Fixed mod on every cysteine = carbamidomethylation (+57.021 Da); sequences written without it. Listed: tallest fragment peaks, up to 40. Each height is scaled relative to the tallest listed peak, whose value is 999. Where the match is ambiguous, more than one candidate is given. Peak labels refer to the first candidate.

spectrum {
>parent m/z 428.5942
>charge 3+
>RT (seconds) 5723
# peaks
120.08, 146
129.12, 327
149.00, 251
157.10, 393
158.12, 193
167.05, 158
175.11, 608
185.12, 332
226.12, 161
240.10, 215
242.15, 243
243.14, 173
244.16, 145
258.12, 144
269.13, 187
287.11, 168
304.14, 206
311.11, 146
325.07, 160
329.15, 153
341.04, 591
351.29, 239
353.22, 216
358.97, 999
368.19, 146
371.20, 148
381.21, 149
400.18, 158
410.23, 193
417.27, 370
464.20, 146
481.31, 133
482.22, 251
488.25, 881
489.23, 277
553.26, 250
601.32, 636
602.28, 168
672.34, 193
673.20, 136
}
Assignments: 157.10: y(1)-H2O, 175.11: y(1), 240.10: b(2)-H2O, 258.12: b(2), 287.11: y(2)-NH3, 304.14: y(2), 353.22: b(3)-H2O, 371.20: b(3), 400.18: y(3)-NH3, 417.27: y(3), 488.25: y(4), 489.23: y(4) 13C, 601.32: y(5), 602.28: y(5) 13C, 672.34: y(6)
Top candidate: EKLQIALALER - 0.99
Modified residues: none | Molecular formula: C57H102N16O17 | Calculated monoisotopic mass: 1282.7609 Da | Mass error: -0.1 ppm | Share of listed intensity explained: 44% | Backbone bonds with an ion: 8 of 10 | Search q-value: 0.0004 | From protein: 2-isopropylmalate synthase (leuA, Q8X9Z8) | Species: Escherichia coli | Order taken from the database: E1-K2, Q4-I5

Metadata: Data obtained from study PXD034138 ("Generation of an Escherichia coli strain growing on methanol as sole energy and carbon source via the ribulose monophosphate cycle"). Organism(s): Escherichia coli. Recorded for this sample: material: cells. Enzymatic digestion was performed using trypsin. Tandem mass spectra were obtained on Orbitrap Fusion Lumos. Fragment masses are of low resolution, good to about 0.5 m/z.